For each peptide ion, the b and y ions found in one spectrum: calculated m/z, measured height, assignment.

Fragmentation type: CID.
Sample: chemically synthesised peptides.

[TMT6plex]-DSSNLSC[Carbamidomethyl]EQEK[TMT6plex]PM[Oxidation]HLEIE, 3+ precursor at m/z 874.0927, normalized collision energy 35
1) [345.197]=43 b1
2) [621.342]=29 y8²⁺
3) [633.304]=29 b4
4) [640.330]=29 y5
5) [685.863]=128 y9²⁺
6) [746.388]=57 b5
7) [749.892]=14 y10²⁺
8) [787.365]=999 y6
9) [814.414]=14 y11²⁺
10) [833.420]=71 b6
11) [884.418]=43 y7
12) [917.456]=29 b12²⁺
13) [990.974]=114 b13²⁺
14) [993.451]=14 b7
15) [994.487]=14 y14²⁺
16) [1059.503]=57 b14²⁺
17) [1116.046]=14 b15²⁺
18) [1122.494]=43 b8
19) [1138.540]=29 y17²⁺
20) [1241.676]=14 y8
21) [1250.552]=29 b9
22) [1379.595]=86 b10

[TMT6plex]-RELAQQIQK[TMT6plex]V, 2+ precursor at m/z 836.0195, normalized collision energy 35
1) [386.271]=82 b1
2) [475.344]=130 y2
3) [486.806]=14 y6²⁺
4) [515.314]=41 b2
5) [598.851]=34 b8²⁺
6) [603.403]=137 y3
7) [628.398]=41 b3
8) [699.435]=75 b4
9) [716.487]=123 y4
10) [777.480]=684 b9²⁺
11) [827.494]=999 b5
12) [844.545]=62 y5
13) [955.552]=110 b6
14) [972.604]=68 y6
15) [1043.641]=89 y7
16) [1068.636]=96 b7
17) [1156.725]=82 y8
18) [1196.695]=116 b8
19) [1285.768]=103 y9

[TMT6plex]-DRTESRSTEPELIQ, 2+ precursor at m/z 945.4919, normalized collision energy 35
1) [345.197]=80 b1
2) [501.298]=50 b2
3) [502.287]=10 y4
4) [531.281]=20 b7²⁺
5) [536.785]=10 y9²⁺
6) [580.301]=10 y10²⁺
7) [581.804]=30 b8²⁺
8) [599.340]=240 y5
9) [602.346]=60 b3
10) [644.823]=20 y11²⁺
11) [646.326]=320 b9²⁺
12) [694.852]=20 b10²⁺
13) [695.346]=20 y12²⁺
14) [728.383]=50 y6
15) [731.389]=330 b4
16) [759.373]=579 b11²⁺
17) [773.397]=999 y13²⁺
18) [815.915]=410 b12²⁺
19) [818.421]=30 b5
20) [829.430]=30 y7
21) [872.457]=769 b13²⁺
22) [916.462]=30 y8
23) [974.522]=60 b6
24) [1061.554]=10 b7
25) [1072.563]=20 y9
26) [1159.595]=480 y10
27) [1162.601]=20 b8
28) [1288.638]=20 y11
29) [1291.644]=160 b9
30) [1389.686]=80 y12
31) [1545.787]=40 y13

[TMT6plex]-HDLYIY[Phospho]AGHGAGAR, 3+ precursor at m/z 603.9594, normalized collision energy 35
1) [175.119]=50 y1
2) [216.122]=70 y5²⁺
3) [241.632]=20 b2²⁺
4) [246.156]=20 y2
5) [284.651]=150 y6²⁺
6) [298.174]=60 b3²⁺
7) [303.178]=60 y3
8) [313.162]=60 y7²⁺
9) [348.680]=60 y8²⁺
10) [367.229]=40 b1
11) [374.215]=100 y4
12) [379.705]=110 b4²⁺
13) [431.236]=370 y5
14) [436.247]=90 b5²⁺
15) [470.195]=190 y9²⁺
16) [482.256]=250 b2
17) [526.737]=250 y10²⁺
18) [557.762]=490 b6²⁺
19) [568.295]=330 y6
20) [593.281]=90 b7²⁺
21) [595.340]=999 b3
22) [608.269]=10 y11²⁺
23) [621.792]=30 b8²⁺
24) [625.316]=350 y7
25) [664.811]=110 y12²⁺
26) [690.321]=120 b9²⁺
27) [696.354]=250 y8
28) [718.832]=190 b10²⁺
29) [722.324]=60 y13²⁺
30) [754.350]=100 b11²⁺
31) [758.403]=470 b4
32) [782.861]=80 b12²⁺
33) [818.380]=110 b13²⁺
34) [871.488]=170 b5
35) [939.383]=260 y9
36) [1052.467]=70 y10
37) [1114.517]=40 b6
38) [1185.554]=30 b7
39) [1242.576]=90 b8

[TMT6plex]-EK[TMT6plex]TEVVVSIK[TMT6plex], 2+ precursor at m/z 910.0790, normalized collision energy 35
1) [359.213]=139 b1
2) [376.276]=953 y1
3) [489.360]=139 y2
4) [523.318]=93 b5²⁺
5) [572.853]=349 b6²⁺
6) [576.392]=813 y3
7) [622.387]=349 b7²⁺
8) [665.903]=302 b8²⁺
9) [675.460]=418 y4
10) [716.471]=163 b2
11) [722.445]=93 b9²⁺
12) [730.976]=883 y9²⁺
13) [774.529]=256 y5
14) [817.518]=139 b3
15) [873.597]=999 y6
16) [946.561]=418 b4
17) [1002.640]=70 y7
18) [1045.629]=232 b5
19) [1103.687]=256 y8
20) [1144.698]=674 b6
21) [1243.766]=929 b7
22) [1330.798]=279 b8
23) [1443.882]=186 b9
24) [1460.945]=186 y9

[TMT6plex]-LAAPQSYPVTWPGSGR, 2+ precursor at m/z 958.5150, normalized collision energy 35
1) [343.254]=160 b1
2) [376.194]=20 y4
3) [414.291]=400 b2
4) [473.247]=210 y5
5) [485.328]=500 b3
6) [582.381]=10 b4
7) [659.326]=100 y6
8) [710.440]=80 b5
9) [716.354]=30 y13²⁺
10) [760.374]=120 y7
11) [797.472]=110 b6
12) [859.442]=20 y8
13) [960.535]=120 b7
14) [1057.588]=20 b8
15) [1119.558]=120 y10
16) [1156.656]=100 b9
17) [1206.590]=130 y11
18) [1257.704]=100 b10
19) [1334.649]=30 y12
20) [1431.702]=999 y13
21) [1443.783]=70 b11
22) [1502.739]=220 y14
23) [1573.776]=240 y15
24) [1741.911]=20 b15

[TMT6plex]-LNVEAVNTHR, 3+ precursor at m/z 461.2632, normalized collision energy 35
1) [175.119]=90 y1
2) [207.116]=20 y3²⁺
3) [264.138]=120 y4²⁺
4) [312.178]=130 y2
5) [313.672]=220 y5²⁺
6) [343.254]=420 b1
7) [349.191]=430 y6²⁺
8) [413.226]=290 y3
9) [457.297]=70 b2
10) [527.268]=999 y4
11) [556.366]=589 b3
12) [604.335]=140 b9²⁺
13) [626.337]=330 y5
14) [685.408]=559 b4
15) [697.374]=420 y6
16) [756.445]=609 b5
17) [826.417]=40 y7
18) [855.514]=80 b6
19) [969.557]=20 b7

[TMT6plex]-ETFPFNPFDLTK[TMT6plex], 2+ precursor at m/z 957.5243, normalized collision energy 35
1) [359.213]=180 b1
2) [376.276]=150 y1
3) [460.260]=260 b2
4) [477.323]=110 y2
5) [532.303]=10 y7²⁺
6) [590.407]=659 y3
7) [605.837]=30 y8²⁺
8) [607.329]=500 b3
9) [654.363]=30 y9²⁺
10) [704.382]=40 b4
11) [705.434]=130 y4
12) [727.898]=40 y10²⁺
13) [851.450]=150 b5
14) [852.503]=90 y5
15) [949.556]=440 y6
16) [965.493]=290 b6
17) [1062.546]=30 b7
18) [1063.599]=170 y7
19) [1209.614]=60 b8
20) [1210.667]=100 y8
21) [1307.720]=999 y9
22) [1324.641]=559 b9
23) [1437.725]=80 b10
24) [1454.788]=140 y10
25) [1538.773]=70 b11
26) [1555.836]=130 y11

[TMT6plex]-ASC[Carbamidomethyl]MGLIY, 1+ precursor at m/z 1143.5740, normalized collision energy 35
1) [388.239]=20 b2
2) [548.270]=70 b3
3) [679.310]=90 b4
4) [736.332]=280 b5
5) [849.416]=839 b6
6) [962.500]=999 b7

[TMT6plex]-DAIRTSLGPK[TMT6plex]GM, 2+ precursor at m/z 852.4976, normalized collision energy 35
1) [345.197]=60 b1
2) [416.234]=40 b2
3) [529.318]=30 b3
4) [564.338]=20 y3
5) [588.342]=30 y9²⁺
6) [644.884]=30 y10²⁺
7) [661.390]=90 y4
8) [680.403]=999 y11²⁺
9) [685.419]=50 b4
10) [718.412]=140 y5
11) [749.461]=160 b10²⁺
12) [777.972]=220 b11²⁺
13) [786.467]=30 b5
14) [831.496]=400 y6
15) [873.499]=20 b6
16) [918.528]=50 y7
17) [986.583]=40 b7
18) [1019.576]=100 y8
19) [1043.605]=50 b8
20) [1140.657]=10 b9
21) [1175.677]=20 y9
22) [1288.761]=10 y10
23) [1359.798]=50 y11